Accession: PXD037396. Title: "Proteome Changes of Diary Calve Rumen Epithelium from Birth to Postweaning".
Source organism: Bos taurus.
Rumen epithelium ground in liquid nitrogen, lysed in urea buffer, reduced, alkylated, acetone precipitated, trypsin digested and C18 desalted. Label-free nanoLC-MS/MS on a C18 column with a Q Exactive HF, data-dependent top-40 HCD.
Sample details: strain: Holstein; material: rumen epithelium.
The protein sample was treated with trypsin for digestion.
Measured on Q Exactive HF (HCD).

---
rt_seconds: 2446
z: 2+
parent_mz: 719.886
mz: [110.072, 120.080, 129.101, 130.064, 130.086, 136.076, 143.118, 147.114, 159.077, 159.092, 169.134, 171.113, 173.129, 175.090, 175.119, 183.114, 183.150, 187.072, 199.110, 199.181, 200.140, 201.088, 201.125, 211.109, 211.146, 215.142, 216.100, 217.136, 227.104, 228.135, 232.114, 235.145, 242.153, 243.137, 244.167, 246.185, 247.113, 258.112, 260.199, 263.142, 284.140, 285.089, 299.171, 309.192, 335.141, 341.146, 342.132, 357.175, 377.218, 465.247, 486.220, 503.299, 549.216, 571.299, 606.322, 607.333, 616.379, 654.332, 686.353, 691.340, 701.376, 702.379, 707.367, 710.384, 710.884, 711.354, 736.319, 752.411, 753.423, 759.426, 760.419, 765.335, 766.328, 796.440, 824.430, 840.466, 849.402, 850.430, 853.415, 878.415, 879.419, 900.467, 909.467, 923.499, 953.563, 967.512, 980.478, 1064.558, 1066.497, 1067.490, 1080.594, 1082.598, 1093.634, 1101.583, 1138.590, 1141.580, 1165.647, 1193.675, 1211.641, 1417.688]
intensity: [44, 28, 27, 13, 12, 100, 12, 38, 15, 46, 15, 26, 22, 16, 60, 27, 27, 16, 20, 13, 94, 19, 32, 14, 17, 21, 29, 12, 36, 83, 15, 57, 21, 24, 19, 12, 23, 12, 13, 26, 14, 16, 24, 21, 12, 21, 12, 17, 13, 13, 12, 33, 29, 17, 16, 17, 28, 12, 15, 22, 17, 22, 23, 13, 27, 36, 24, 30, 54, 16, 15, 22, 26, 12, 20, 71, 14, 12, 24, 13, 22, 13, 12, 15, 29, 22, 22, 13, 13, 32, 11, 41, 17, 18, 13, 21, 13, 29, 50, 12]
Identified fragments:
175.119 → y(1)
503.299 → y(5)
616.379 → y(6)
377.218 → y(7)++
840.466 → y(8)
953.563 → y(9)
1082.598 → y(10)
1211.641 → y(11)
606.322 → y(11)++
228.135 → b(2)
357.175 → b(3)
486.220 → b(4)
211.109 → b(2)-NH3
200.140 → a(2)
710.884 → p-H2O++
216.100 → int(TGG)
110.072 → H immonium
Peptide call: NLEELSHLTGGLR (prob. 99%)
Modifications: none | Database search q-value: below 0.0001 | Protein: Calcium-activated chloride channel regulator 2 (CLCA2, A0A3Q1LZW2) | Taxon: Bos taurus | Measured neutral mass: 1437.757 Da | Order not shown by the fragments: N1-L2, T9-L12